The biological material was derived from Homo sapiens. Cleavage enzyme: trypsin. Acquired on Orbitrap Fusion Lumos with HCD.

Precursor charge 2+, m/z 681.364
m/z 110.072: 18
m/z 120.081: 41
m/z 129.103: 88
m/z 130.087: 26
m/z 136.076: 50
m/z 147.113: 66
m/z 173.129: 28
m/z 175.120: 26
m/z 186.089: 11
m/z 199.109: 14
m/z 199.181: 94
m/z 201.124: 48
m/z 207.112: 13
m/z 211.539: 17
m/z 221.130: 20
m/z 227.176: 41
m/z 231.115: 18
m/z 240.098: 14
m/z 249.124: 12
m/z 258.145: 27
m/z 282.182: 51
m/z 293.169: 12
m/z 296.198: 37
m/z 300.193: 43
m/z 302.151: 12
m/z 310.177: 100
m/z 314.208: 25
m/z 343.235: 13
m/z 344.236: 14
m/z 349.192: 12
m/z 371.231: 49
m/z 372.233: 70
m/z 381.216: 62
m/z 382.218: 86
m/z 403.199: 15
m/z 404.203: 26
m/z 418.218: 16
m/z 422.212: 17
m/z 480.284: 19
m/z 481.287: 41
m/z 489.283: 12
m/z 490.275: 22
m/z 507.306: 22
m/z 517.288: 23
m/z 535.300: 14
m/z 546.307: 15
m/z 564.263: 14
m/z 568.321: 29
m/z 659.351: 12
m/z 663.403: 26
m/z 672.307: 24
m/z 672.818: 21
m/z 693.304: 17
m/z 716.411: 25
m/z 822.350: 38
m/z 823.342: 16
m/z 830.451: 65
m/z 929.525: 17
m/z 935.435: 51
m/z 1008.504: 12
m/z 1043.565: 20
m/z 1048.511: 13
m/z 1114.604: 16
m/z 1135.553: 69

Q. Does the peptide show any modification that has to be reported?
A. Modifications to report: none.

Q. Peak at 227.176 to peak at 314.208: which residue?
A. Peak-to-peak difference 87.032; matches serine (S), residue mass 87.032.

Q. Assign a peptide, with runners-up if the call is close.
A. IISIIEENSESK
Conf.: 98%

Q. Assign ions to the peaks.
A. 129.103: y1-H2O, 130.087: y1-NH3, 147.113: y1, 199.181: a2, 227.176: b2, 296.198: b3-H2O, 314.208: b3, 564.263: y5, 693.304: y6, 822.350: y7, 935.435: y8, 1048.511: y9, 1135.553: y10

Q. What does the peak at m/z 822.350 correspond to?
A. The peak at m/z 822.350 is the ion y7, which here means the last 7 residues (EENSESK), charge 1+.